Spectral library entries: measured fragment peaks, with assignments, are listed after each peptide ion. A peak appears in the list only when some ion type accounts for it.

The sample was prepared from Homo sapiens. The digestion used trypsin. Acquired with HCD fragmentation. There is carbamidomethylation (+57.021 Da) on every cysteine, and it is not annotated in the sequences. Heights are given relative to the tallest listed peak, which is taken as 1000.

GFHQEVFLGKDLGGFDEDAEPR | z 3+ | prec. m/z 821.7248
m/z 272.172 | rel_int 1000 | label y2+
m/z 1092.460 | rel_int 859 | label y10+
m/z 342.156 | rel_int 547 | label b3+
m/z 472.251 | rel_int 504 | label y4+
m/z 1320.571 | rel_int 414 | label y12+
m/z 175.119 | rel_int 373 | label y1+
m/z 1205.545 | rel_int 349 | label y11+
m/z 324.146 | rel_int 341 | label b3-H2O+
m/z 1035.442 | rel_int 335 | label y9+
m/z 186.124 | rel_int 333 | label internal GK
m/z 716.320 | rel_int 326 | label y6+
m/z 845.391 | rel_int 270 | label b7+
m/z 698.325 | rel_int 263 | label b6+
m/z 599.257 | rel_int 257 | label b5+
m/z 831.351 | rel_int 252 | label y7+
m/z 470.214 | rel_int 242 | label b4+
m/z 301.151 | rel_int 204 | label internal GKD
m/z 266.125 | rel_int 194 | label internal HQ
m/z 1505.688 | rel_int 182 | label y14+
m/z 753.347 | rel_int 170 | label y14++
m/z 978.418 | rel_int 152 | label y8+
m/z 255.144 | rel_int 151 | label y2-NH3+
m/z 120.080 | rel_int 132 | label imm F
m/z 395.167 | rel_int 127 | label internal HQE
m/z 1015.502 | rel_int 124 | label b9+
m/z 229.117 | rel_int 123 | label internal EV
m/z 201.123 | rel_int 110 | label internal EV-CO
m/z 587.277 | rel_int 107 | label y5+
m/z 414.234 | rel_int 107 | label internal LGKD
m/z 177.102 | rel_int 104 | label a2+
m/z 258.108 | rel_int 91 | label internal QE
m/z 958.480 | rel_int 87 | label b8+
m/z 629.815 | rel_int 87 | label b11++
m/z 581.243 | rel_int 84 | label b5-H2O+
m/z 1052.505 | rel_int 77 | label y19-H2O++
m/z 670.328 | rel_int 77 | label a6+
m/z 1618.772 | rel_int 73 | label y15+
m/z 724.836 | rel_int 70 | label y13++
m/z 494.232 | rel_int 67 | label internal HQEV
m/z 158.092 | rel_int 63 | label y1-NH3+
m/z 314.161 | rel_int 54 | label a3+
Match probability: 0.99